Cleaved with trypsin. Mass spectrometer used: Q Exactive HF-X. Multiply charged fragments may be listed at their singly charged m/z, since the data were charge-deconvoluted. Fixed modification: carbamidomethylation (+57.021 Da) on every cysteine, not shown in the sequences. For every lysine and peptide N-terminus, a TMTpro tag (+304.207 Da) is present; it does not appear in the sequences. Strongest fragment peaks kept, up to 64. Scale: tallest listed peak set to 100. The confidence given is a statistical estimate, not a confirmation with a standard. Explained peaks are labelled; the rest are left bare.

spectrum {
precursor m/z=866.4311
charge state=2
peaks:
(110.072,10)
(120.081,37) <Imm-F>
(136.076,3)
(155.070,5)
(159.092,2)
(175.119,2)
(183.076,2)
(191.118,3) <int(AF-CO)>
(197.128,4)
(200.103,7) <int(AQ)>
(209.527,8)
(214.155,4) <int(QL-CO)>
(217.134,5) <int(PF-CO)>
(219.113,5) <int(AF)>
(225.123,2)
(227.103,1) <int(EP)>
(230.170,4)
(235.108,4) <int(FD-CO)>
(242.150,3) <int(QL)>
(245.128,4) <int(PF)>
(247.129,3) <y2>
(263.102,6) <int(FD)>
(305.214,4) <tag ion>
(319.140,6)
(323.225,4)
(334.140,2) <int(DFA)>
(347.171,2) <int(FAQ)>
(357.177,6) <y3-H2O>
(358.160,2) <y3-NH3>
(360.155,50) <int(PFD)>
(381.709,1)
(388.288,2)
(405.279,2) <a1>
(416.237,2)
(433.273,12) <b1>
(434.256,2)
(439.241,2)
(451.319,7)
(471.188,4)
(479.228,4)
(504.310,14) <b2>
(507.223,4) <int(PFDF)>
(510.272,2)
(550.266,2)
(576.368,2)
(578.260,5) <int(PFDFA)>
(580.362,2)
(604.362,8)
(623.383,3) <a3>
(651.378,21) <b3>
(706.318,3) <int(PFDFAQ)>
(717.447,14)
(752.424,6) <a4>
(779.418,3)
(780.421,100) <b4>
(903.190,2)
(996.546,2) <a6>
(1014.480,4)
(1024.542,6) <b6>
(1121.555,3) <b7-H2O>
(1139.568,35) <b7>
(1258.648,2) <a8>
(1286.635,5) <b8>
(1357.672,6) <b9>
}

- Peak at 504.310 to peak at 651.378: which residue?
  The difference is 147.068, which corresponds to phenylalanine (F), residue mass 147.068.

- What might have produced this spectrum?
  QAFEPFDFAQLD 0.99